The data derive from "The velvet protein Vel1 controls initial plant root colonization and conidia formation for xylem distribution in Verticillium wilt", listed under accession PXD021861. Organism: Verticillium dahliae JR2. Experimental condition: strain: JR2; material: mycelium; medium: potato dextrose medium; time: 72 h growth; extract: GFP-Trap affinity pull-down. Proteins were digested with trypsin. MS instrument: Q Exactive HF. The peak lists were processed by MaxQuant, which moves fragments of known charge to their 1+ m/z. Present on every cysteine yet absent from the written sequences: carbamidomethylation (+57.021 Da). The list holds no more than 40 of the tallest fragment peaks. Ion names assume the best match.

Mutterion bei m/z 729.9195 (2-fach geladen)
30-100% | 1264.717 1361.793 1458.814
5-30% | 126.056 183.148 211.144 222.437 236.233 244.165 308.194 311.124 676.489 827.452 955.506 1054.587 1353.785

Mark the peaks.
y2 +PK (244.165) | y7 (827.452) | y8 +Q (955.506) | y9 +V (1054.587) | y11 +PI (1264.717) | y12 +P (1361.793) | internal PI-28 (183.148) | internal PI (211.144) | internal PPI (308.194)

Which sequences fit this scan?
PPPIVQLEINNPK (99%)

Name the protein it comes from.
Velvet domain-containing protein (BJF96_g8878, A0AA45AHQ6), residues 250 to 262; the same sequence is also encoded elsewhere (other genes: 1).

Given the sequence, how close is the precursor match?
m/z calculated: 729.9194. Resulting error: +0.2 ppm.

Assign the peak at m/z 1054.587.
Identity of m/z 1054.587: y9 - the last 9 residues (VQLEINNPK), charge 1+.